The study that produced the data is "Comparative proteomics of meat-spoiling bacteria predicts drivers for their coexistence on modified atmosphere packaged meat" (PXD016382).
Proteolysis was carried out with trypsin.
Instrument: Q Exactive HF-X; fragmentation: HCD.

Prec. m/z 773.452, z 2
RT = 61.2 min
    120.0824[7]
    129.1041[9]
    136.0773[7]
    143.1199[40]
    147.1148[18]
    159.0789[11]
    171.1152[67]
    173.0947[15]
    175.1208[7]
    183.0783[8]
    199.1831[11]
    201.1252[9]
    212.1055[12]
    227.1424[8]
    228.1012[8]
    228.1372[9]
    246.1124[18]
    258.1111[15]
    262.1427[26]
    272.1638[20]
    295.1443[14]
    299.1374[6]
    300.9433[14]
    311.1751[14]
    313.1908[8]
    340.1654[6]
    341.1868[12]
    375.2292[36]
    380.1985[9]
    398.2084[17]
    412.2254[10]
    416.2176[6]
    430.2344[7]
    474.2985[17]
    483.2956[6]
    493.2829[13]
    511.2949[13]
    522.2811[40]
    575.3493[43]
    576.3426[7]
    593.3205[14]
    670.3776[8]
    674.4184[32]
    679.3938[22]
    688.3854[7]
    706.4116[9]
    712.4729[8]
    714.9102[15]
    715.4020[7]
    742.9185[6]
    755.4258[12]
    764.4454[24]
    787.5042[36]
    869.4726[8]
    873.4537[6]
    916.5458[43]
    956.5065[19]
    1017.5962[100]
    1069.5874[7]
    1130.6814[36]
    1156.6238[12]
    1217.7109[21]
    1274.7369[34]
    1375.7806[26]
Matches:
* VATGSLTELVTVLDK	confident, 99%
Monoisotopic mass: 1544.8661 Da
Intensity explained: 69%
Bond coverage: 13 of 14
Protein match: Glyceraldehyde-3-phosphate dehydrogenase (gap, A0A2R7ZY66)
Specificity: one end was not made by the enzyme
Stretches of unproven order: V1-A2
Annotated peaks: y1-H2O = 129.1041, a2 = 143.1199, y1 = 147.1148, int TG = 159.0789, b2 = 171.1152, int AT = 173.0947, int SL = 201.1252, int TGS-H2O = 228.1012, int TGS = 246.1124, y2 = 262.1427, b3 = 272.1638, b4-H2O = 311.1751, y3 = 375.2292, b5-H2O = 398.2084, b5 = 416.2176, y4 = 474.2985, b6-H2O = 511.2949, y5 = 575.3493, y6 = 674.4184, y13-H2O^2 = 679.3938, y14-H2O^2 = 714.9102, y14-NH3^2 = 715.4020, precursor-H2O^2 = 764.4454, y7 = 787.5042, y8 = 916.5458, y9 = 1017.5962, y10 = 1130.6814, y11 = 1217.7109, y12 = 1274.7369, y13 = 1375.7806